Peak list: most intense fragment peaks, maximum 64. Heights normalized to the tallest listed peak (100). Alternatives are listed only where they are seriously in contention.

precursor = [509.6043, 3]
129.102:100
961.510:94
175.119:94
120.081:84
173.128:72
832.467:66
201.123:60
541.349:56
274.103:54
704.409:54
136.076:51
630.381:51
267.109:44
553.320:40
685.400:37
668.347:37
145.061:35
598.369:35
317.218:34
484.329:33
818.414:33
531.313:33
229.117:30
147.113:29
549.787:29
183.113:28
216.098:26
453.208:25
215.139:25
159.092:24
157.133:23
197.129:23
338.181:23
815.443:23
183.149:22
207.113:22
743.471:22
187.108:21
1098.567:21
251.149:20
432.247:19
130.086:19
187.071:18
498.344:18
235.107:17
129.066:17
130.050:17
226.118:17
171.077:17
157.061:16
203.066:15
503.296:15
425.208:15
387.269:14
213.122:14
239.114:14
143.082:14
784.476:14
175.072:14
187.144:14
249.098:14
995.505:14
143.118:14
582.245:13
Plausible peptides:
#1 IDSLHEQYGPIVR, 99%
Mods: none
Precursor mass error: +1.4 ppm
Intensity explained: 34%
Protein: Putative sterigmatocystin biosynthesis P450 monooxygenase (AA0117_g4321, A0A4Q4NJQ9)
Location: 57-69
Stretches of unproven order: I1-D2, S3-L4, I11-V12
Peaks accounted for: 136.076 (imm. Y), 175.119 (y1), 201.123 (a2), 229.117 (b2), 338.181 (int SLH), 387.269 (y3), 453.208 (int DSLH), 484.329 (y4), 541.349 (y5), 549.787 (y9++), 704.409 (y6), 815.443 (y7-NH3), 832.467 (y7), 961.510 (y8), 1098.567 (y9)

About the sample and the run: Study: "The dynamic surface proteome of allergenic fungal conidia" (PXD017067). Experimental condition: organism: Alternaria alternata; material: resting conidia. Cleavage enzyme: trypsin. The mass spectrometer was Q Exactive.